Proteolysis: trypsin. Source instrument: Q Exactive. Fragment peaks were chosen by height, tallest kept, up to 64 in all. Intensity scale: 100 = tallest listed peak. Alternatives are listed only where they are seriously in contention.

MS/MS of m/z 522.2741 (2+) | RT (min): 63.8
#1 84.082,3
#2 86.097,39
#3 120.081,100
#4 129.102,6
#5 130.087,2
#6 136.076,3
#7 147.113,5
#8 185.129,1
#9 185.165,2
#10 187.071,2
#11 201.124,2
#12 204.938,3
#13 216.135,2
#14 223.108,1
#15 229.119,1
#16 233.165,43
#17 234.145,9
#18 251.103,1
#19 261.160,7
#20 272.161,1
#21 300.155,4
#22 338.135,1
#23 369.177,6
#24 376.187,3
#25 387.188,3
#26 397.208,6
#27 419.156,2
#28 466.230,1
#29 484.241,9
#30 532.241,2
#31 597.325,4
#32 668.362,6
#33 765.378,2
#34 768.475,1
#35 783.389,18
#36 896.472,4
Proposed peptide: FLDALSYSK, 99%
Formula: C49H74N10O15 | Matched intensity: 95% | Backbone bonds with an ion: 8 of 8
Annotated peaks: y1 +K 147.113; y2 +S 234.145; y3 +Y 397.208; y4 +S 484.241; y5 +L 597.325; y6 +A 668.362; y7 +D 783.389; y8 +L 896.472; b2 +FL 261.160; b3 +D 376.187; y1-H2O 129.102; y1-NH3 130.087; y2-H2O 216.135; y4-H2O 466.230; y7-H2O 765.378; a2 233.165; internal-AL 185.129; internal-DA 187.071; internal-LS 201.124; internal-SY-CO 223.108; internal-LD 229.119; internal-SY 251.103; internal-ALS 272.161; internal-LDA 300.155; internal-SYS 338.135; internal-DALS 387.188; K-NH3 immonium 84.082; L/I immonium 86.097; F immonium 120.081; Y immonium 136.076